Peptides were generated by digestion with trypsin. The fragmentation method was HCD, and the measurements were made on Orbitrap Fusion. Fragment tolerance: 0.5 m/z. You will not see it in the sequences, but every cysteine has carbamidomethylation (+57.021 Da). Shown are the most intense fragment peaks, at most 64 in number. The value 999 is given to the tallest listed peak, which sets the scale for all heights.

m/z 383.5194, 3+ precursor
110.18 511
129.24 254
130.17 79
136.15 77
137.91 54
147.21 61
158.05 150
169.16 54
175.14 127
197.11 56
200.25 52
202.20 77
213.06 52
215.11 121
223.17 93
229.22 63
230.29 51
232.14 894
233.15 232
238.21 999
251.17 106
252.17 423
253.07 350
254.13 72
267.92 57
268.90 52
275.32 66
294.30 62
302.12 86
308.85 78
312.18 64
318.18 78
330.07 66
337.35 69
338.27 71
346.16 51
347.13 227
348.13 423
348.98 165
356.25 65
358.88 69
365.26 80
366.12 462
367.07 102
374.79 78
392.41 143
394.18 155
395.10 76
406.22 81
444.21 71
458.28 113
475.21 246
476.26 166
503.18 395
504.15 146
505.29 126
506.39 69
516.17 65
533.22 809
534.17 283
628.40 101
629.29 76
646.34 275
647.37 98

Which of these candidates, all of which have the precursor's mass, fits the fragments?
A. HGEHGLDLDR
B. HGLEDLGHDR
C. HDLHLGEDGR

Choice C (HDLHLGEDGR). Counting the matched b and y ions gives 3 for A, 3 for B and 15 for C.

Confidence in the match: confident, 99%
Peak labels:
175.14 y1 +R
232.14 y2 +G
347.13 y3 +D
533.22 y5 +GE
646.34 y6 +L
392.41 y7^2 +H
366.12 b3 +HDL
503.18 b4 +H
252.17 b4^2
308.85 b5^2 +L
337.35 b6^2 +G
158.05 y1-NH3
215.11 y2-NH3
348.13 b3-H2O
475.21 a4
110.18 imm. H
367.07 b3 13C
504.15 b4 13C
534.17 y5 13C
647.37 y6 13C